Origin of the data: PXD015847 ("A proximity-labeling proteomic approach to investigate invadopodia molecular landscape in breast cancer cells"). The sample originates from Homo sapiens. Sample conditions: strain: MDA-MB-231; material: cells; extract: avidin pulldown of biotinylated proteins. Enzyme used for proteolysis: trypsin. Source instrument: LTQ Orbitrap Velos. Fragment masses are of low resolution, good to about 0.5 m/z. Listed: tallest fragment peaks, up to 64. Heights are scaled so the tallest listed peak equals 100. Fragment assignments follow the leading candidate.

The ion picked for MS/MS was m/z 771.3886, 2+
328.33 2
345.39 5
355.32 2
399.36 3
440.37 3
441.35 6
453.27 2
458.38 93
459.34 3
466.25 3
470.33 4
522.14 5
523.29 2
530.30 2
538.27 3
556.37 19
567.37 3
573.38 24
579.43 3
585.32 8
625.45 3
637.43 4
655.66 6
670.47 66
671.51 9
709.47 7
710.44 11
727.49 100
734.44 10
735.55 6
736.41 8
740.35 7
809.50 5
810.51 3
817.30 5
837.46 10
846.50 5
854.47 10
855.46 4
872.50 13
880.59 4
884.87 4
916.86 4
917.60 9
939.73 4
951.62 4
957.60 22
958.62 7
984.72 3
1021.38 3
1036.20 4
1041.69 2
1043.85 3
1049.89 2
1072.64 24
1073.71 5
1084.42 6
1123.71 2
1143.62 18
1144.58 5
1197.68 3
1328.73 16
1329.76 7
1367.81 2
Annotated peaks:
345.39,y(3) +GLR
458.38,y(4) +L
573.38,y(5) +D
670.47,y(6) +P
957.60,y(8) +WT
1072.64,y(9) +D
1143.62,y(10) +A
1328.73,y(12) +GQ
399.36,b(4)
470.33,b(5) +A
585.32,b(6) +D
872.50,b(8) +WT
1084.42,b(10) +PD
1197.68,b(11) +L
1367.81,b(13) +GL
328.33,y(3)-NH3
440.37,y(4)-H2O
441.35,y(4)-NH3
556.37,y(5)-NH3
453.27,b(5)-NH3
567.37,b(6)-H2O
854.47,b(8)-H2O
951.62,b(9)-H2O
459.34,y(4) M+1
671.51,y(6) M+1
958.62,y(8) M+1
1073.71,y(9) M+1
1144.58,y(10) M+1
1329.76,y(12) M+1
Best hit: (+57.02)-GVGQADWTPDLGLR
Reliability: fair, 70%